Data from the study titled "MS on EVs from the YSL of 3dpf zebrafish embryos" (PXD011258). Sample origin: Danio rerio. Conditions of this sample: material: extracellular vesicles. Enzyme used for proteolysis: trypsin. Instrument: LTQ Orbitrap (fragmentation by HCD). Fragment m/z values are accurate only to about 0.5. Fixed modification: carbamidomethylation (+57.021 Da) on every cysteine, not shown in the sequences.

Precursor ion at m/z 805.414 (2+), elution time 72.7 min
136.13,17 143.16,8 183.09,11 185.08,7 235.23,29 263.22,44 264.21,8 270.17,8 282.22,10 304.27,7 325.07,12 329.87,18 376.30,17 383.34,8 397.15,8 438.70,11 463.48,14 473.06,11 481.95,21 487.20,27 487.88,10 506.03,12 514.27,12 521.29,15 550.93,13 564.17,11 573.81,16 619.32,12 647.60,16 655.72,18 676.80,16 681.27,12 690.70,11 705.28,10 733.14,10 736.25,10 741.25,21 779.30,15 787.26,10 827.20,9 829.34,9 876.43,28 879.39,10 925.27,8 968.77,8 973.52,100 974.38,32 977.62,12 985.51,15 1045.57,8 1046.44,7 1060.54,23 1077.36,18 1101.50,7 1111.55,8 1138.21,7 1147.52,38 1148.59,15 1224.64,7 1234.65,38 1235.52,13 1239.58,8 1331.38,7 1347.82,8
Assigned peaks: y9 = 973.52, b2 = 263.22, y12 = 1234.65, y11 = 1147.52, y9 iso1 = 974.38, a2 = 235.23, y8 = 876.43, y9^2+ = 487.20, y10 = 1060.54, b3 = 376.30, Imm-Y = 136.13, y11 iso1 = 1148.59, y7 = 779.30, b4 = 463.48, y12 iso1 = 1235.52, b6-H2O = 619.32, y8^2+ = 438.70, y13 = 1347.82, b11-NH3 = 1111.55
Putative peptide: VYLSSSPPPLSSYGR (99%)
Elemental formula: C73H112N18O23
Calculated mass: 1608.8148 Da
Intensity explained: 50%
Cleavages seen: 7 of 14
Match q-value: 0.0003
Protein match: 5'-3' exonuclease PLD3 isoform X1 (pld7, E9QJQ5)